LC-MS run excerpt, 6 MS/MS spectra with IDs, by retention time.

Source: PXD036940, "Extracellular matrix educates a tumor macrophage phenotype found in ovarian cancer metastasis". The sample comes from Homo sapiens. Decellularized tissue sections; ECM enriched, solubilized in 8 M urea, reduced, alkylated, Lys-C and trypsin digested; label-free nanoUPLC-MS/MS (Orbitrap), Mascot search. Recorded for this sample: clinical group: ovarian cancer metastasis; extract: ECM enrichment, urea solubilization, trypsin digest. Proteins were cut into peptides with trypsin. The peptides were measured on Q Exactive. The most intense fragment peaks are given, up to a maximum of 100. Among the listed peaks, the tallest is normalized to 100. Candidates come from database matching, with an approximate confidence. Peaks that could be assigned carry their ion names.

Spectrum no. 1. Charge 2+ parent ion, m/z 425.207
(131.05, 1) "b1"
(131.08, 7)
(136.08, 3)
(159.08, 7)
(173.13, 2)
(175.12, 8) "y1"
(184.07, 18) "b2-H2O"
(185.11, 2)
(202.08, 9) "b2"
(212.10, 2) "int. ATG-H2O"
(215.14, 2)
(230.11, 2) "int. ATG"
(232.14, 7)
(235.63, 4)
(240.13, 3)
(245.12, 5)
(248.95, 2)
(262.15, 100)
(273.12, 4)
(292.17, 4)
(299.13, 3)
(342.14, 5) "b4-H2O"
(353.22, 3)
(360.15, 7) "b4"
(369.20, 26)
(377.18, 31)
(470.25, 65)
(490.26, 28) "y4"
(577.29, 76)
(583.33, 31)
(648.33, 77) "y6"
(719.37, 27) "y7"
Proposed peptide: [Carbamyl]-SATGSEVR - fairly confident
Chemical formula: C32H56N12O15; Matched intensity: 32%; Protein: Bridge-like lipid transfer protein family member 2 (BLTP2, Q14667); Protein positions: 2185-2192; Observed mass: 848.399 Da

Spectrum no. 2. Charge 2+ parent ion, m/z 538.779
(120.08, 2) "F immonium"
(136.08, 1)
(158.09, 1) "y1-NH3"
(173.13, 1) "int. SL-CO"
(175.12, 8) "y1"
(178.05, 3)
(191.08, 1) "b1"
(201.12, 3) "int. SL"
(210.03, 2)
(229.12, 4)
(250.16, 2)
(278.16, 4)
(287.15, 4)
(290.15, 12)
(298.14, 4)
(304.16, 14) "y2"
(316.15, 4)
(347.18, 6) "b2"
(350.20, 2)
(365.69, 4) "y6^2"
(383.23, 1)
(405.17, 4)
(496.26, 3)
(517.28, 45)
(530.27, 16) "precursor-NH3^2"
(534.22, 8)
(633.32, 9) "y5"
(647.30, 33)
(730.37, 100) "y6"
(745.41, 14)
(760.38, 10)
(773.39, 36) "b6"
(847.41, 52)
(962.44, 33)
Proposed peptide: [Carbamyl]-FRPSLEER - fairly confident
Chemical formula: C46H73N15O15; Matched intensity: 45%; Observed mass: 1075.543 Da

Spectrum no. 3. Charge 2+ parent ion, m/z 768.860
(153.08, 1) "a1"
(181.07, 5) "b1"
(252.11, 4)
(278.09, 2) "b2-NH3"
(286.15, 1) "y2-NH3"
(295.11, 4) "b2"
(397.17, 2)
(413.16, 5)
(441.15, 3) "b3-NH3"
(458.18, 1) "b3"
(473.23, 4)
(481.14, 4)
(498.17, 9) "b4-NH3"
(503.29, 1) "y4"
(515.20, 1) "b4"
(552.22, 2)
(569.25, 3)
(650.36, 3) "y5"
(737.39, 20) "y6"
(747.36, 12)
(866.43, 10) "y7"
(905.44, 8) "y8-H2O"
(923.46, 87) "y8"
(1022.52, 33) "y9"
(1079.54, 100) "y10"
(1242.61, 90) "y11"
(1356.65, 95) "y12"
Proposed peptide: [Carbamyl]-HNYGVGESFTVQR - fairly confident
Chemical formula: C66H97N21O22; Matched intensity: 93%; Observed mass: 1535.705 Da

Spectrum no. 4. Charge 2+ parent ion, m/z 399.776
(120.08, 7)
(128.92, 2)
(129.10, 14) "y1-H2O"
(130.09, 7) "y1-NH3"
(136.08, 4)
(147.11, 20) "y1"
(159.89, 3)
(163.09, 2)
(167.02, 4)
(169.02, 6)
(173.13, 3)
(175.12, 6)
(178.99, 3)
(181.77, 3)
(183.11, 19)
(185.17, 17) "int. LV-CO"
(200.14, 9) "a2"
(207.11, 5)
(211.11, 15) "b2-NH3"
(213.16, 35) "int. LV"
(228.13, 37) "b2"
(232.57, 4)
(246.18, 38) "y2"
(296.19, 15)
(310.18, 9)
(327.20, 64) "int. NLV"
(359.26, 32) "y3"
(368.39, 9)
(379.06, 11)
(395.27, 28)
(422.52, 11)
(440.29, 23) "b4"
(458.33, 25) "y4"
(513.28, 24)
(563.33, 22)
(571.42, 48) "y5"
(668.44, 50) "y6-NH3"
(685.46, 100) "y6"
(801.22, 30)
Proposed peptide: LNLVIVK - confident
Chemical formula: C38H71N9O9; Matched intensity: 70%; Protein: Small ribosomal subunit protein eS6 (RPS6, P62753); Protein positions: 109-115; Observed mass: 797.537 Da

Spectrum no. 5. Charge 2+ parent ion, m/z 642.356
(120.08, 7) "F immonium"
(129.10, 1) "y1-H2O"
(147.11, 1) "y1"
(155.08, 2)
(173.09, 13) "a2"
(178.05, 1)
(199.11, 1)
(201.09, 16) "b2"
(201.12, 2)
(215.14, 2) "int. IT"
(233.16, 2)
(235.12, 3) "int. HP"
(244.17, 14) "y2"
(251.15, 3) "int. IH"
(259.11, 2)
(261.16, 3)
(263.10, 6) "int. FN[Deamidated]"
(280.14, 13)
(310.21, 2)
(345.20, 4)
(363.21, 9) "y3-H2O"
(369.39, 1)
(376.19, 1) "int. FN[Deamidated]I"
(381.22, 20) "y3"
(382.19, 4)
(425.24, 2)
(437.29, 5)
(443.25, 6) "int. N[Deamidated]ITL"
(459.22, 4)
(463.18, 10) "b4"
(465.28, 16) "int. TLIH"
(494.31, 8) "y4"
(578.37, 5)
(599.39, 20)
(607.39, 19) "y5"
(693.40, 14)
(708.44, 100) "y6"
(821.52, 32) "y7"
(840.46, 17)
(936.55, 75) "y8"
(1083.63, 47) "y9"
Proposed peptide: AEFN[Deamidated]ITLIHPK - confident
Chemical formula: C60H94N14O17; Matched intensity: 80%; Protein: Aminopeptidase N (ANPEP, P15144); Protein positions: 231-241; Observed mass: 1282.697 Da

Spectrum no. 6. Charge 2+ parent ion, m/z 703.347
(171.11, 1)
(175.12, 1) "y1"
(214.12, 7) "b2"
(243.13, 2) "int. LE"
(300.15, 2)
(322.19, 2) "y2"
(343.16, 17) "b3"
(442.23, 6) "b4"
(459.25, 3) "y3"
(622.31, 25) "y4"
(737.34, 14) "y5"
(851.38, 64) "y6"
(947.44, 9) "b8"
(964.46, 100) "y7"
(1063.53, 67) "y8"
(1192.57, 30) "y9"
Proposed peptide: [Carbamyl]-GLEVINDYHFR - fairly confident
Chemical formula: C63H92N18O19; Matched intensity: 99%; Observed mass: 1404.679 Da